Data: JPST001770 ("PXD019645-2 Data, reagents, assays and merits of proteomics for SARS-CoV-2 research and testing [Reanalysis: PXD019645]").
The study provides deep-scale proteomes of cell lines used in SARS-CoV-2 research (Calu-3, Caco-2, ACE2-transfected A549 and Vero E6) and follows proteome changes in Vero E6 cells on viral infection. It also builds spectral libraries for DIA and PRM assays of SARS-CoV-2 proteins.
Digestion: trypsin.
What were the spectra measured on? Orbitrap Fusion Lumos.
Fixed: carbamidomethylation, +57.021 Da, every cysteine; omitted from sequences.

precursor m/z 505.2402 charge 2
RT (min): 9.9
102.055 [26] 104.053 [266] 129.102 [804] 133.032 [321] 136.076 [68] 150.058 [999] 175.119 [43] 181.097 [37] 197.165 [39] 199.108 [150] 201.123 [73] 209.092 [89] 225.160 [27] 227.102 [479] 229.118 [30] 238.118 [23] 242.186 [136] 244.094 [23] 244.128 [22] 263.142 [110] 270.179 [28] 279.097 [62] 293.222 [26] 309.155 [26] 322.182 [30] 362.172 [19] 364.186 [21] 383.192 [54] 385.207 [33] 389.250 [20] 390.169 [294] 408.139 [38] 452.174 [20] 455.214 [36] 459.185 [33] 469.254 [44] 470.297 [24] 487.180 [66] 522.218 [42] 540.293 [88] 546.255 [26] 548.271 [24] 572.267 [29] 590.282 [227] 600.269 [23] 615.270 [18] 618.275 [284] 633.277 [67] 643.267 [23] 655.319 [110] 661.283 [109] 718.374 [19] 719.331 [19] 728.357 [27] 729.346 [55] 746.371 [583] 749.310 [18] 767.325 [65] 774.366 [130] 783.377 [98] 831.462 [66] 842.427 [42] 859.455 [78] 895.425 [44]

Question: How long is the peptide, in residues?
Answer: It contains 9 residues.

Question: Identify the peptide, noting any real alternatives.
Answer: EPGADAFFR (confidence 0.99)

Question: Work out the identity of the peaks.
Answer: a1 (102.055), y1 (175.119), a2 (199.108), b2-H2O (209.092), b2 (227.102), b5-H2O (452.174), y3 (469.254), y4 (540.293), y5 (655.319), y7 (783.377)

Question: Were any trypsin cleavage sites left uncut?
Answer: It has none.

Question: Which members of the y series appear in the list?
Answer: y1, y3, y4, y5 and y7.